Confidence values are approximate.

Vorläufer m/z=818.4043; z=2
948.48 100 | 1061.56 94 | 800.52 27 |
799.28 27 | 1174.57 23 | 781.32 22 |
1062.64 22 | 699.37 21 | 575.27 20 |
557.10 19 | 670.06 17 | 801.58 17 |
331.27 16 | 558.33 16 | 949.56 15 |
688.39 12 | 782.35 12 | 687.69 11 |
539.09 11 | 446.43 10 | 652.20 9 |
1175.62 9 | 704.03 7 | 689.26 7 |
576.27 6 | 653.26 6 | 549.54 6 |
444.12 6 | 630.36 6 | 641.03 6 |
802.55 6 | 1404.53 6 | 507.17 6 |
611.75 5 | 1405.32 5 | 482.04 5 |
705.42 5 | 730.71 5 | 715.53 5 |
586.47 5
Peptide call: STSWIIEPFEDVGR (confidence 99%)
Chemical formula: C74H110N18O24
Calculated monoisotopic mass: 1634.7940 Da
Matched intensity: 54%
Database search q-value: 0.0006
Precursor neutral mass: 1634.794 Da
Labelled peaks: 331.27: y3; 444.12: b4-H2O; 446.43: y4; 575.27: y5 or b5; 688.39: b6; 689.26: b6 isotope; 705.42: y6-NH3; 715.53: y12-H2O(2+); 948.48: y8; 949.56: y8 isotope; 1061.56: y9; 1062.64: y9 isotope; 1174.57: y10; 1175.62: y10 isotope

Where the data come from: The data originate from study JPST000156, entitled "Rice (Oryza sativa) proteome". The specimen is from Oryza sativa. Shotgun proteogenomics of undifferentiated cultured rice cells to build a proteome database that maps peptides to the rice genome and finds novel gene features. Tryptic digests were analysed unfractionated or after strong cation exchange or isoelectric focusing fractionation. The sample: material: undifferentiated cultured cells; extract: tryptic digest. The digestion used trypsin. Instrument = LTQ Orbitrap. MS2 resolution: low (0.5 m/z tolerance).